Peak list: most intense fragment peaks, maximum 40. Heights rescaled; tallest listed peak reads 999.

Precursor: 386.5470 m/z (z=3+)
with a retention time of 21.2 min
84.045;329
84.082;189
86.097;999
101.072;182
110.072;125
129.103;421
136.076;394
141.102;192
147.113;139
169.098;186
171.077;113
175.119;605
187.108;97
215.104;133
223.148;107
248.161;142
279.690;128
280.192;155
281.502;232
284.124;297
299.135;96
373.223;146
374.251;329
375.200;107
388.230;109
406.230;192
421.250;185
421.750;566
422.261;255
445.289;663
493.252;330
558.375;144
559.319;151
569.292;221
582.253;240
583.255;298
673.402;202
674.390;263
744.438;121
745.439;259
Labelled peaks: 175.119 [y1+]; 374.251 [y3+]; 445.289 [y4+]; 223.148 [y4++]; 558.375 [y5+]; 279.690 [y5++]; 673.402 [y6+]; 744.438 [y7+]; 421.250 [y8++]; 299.135 [b3-H2O+]; 582.253 [b6-H2O+]; 101.072 [a1+]; 284.124 [internal PAD]; 84.045 [immonium Q-NH3]; 84.082 [immonium K-NH3]; 86.097 [immonium L/I]
Rank 1: QSTPADIAAKR
Chance of being right: 99%
PTMs: none
Formula: C48H84N16O17
Mass error: -0.7 ppm
Bond coverage: 7 of 10

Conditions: The sample comes from Burkholderia sp. H5.7(2011). Experimental condition: strain: SRS-46; genome: SAMN08567954; material: cells; treatment: untreated (no uranium); dose: 0 µM uranium; time: 1 day; medium: 4 M medium with 0.04% yeast extract. Proteolysis: trypsin. Source instrument: Q Exactive.